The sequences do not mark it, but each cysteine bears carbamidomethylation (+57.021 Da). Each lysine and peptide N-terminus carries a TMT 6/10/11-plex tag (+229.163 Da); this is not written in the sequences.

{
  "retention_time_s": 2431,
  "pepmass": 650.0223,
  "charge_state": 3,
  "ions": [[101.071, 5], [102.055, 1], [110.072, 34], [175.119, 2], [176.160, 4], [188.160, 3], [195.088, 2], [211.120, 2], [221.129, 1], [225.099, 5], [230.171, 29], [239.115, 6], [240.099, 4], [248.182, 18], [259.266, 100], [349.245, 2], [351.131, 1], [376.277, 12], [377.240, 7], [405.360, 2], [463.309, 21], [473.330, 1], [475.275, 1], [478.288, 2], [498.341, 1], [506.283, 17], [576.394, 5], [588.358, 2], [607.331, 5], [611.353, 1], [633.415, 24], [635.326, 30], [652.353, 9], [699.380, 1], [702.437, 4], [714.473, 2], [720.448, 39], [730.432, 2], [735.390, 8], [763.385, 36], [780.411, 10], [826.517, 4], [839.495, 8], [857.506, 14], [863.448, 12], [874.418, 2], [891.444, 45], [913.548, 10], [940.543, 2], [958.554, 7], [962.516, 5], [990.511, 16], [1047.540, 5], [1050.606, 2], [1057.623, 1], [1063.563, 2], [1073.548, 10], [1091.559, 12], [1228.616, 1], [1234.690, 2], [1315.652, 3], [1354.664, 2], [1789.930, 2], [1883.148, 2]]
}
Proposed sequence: FEEQQVTHSGISK (99%)
Formula: C80[13C]8H140N20[15N]2O27
Precursor mass error: -0.9 ppm
Protein: Putative ring-cleaving dioxygenase MhqA (mhqA, O34689)
Taxon: Bacillus subtilis
Neutral mass: 1947.045 Da
Order not shown by the fragments: none
Fragment matches: 376.277 = y1 | 463.309 = y2 | 576.394 = y3 | 633.415 = y4 | 720.448 = y5 | 857.506 = y6 | 958.554 = y7 | 1057.623 = y8 | 377.240 = b1 | 506.283 = b2 | 635.326 = b3 | 763.385 = b4 | 891.444 = b5 | 990.511 = b6 | 1091.559 = b7 | 1228.616 = b8 | 1315.652 = b9 | 702.437 = y5-H2O | 839.495 = y6-H2O | 940.543 = y7-H2O | 874.418 = b5-NH3 | 1073.548 = b7-H2O | 1354.664 = b10-H2O | 349.245 = a1 | 478.288 = a2 | 607.331 = a3 | 735.390 = a4 | 863.448 = a5 | 962.516 = a6 | 1063.563 = a7 | 211.120 = TH-CO internal | 225.099 = HS internal | 239.115 = TH internal | 101.071 = Q immonium | 102.055 = E immonium | 110.072 = H immonium | 230.171 = intact tag

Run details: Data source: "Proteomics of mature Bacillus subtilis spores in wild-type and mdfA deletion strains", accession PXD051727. Biological source: Bacillus subtilis PY79. The protease here was trypsin. The mass spectrometer used for acquisition was Orbitrap Fusion.